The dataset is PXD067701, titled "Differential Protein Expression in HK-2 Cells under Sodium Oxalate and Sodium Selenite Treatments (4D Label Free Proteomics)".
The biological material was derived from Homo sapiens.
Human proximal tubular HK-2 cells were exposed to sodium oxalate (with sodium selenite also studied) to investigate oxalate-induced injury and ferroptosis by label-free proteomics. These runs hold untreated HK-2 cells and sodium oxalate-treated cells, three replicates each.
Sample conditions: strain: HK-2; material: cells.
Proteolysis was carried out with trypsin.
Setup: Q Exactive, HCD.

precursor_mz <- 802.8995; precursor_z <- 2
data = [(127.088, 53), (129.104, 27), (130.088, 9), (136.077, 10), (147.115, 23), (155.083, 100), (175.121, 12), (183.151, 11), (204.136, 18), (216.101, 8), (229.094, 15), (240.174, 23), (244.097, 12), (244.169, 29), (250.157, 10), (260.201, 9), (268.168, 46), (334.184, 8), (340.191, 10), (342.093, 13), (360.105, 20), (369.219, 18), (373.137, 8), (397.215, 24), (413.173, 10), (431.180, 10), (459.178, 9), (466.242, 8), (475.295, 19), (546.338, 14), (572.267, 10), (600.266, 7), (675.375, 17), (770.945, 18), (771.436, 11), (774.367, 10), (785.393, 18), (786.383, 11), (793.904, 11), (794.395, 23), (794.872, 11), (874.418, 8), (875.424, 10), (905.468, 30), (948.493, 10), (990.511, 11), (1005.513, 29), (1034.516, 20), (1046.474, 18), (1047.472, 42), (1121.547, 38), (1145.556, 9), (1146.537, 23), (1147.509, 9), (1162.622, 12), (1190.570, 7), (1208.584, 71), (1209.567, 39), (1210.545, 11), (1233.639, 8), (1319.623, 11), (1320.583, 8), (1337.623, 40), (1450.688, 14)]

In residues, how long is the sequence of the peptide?
Its length is 15 residues.

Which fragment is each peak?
{"147.115": "y1", "260.201": "y2", "475.295": "y4", "546.338": "y5", "675.375": "y6", "905.468": "y8", "1034.516": "y9", "1121.547": "y10", "1208.584": "y11", "1337.623": "y12", "1450.688": "y13", "155.083": "b2", "268.168": "b3", "397.215": "b4", "129.104": "y1-H2O", "130.088": "y1-NH3", "1190.570": "y11-H2O", "1319.623": "y12-H2O", "1320.583": "y12-NH3", "250.157": "b3-H2O", "466.242": "b5-H2O", "127.088": "a2", "240.174": "a3", "369.219": "a4", "216.101": "internal SQ", "340.191": "internal PLE", "431.180": "internal TEEA"}

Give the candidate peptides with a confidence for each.
GPLESSETEEASQLK [high, 99%]

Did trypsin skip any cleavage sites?
None present.

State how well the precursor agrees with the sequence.
m/z calculated: 802.8861. Resulting error: +16.7 ppm.

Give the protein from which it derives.
Ribosome-binding protein 1 (RRBP1, Q9P2E9), residues 1336 to 1350.